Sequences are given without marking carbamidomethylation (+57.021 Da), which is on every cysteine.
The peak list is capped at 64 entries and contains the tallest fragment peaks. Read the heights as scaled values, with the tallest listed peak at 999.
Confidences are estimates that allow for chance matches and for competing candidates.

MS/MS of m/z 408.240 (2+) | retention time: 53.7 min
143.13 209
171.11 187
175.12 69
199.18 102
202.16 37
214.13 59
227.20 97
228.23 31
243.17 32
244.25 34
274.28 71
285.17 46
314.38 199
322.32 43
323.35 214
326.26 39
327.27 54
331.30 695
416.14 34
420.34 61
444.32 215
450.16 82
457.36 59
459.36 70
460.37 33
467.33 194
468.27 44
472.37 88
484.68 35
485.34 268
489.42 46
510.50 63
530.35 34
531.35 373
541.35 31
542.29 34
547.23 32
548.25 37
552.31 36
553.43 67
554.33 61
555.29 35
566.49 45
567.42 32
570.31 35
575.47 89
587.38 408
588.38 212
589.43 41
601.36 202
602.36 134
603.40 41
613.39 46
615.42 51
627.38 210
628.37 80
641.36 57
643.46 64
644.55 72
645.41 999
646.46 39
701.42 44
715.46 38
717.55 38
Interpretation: GINSLGVR
Reliability: high, 99%
Elemental formula: C34H62N12O11; Calculated monoisotopic mass: 814.4661 Da; Bond coverage: 6 of 7; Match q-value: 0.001; Source protein: STAS domain-containing protein (B9G79_05815, A0A1Z3N6N0); Protein positions: 51-58; Protein's organism: Bdellovibrio bacteriovorus; Precursor neutral mass: 814.465 Da; Stretches of unproven order: G1-I2
Explained peaks: 143.13 a2 | 171.11 b2 | 175.12 y1 | 274.28 y2 | 285.17 b3 | 323.35 y6^2 | 331.30 y3 | 444.32 y4 | 467.33 b5-H2O | 485.34 b5 | 531.35 y5 | 542.29 b6 | 613.39 a7 | 627.38 y6-H2O | 641.36 b7 | 645.41 y6 | 646.46 y6 iso1

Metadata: Conditions of this sample: organism: Bdellovibrio bacteriovorus; material: cells; extract: sucrose gradient top fraction (soluble cytosolic proteins); method: LTQ Orbitrap Velos, CID, 120 min stepped gradient. The peptides result from digestion with trypsin. The fragments were produced by CID. Fragment tolerance: 0.5 m/z.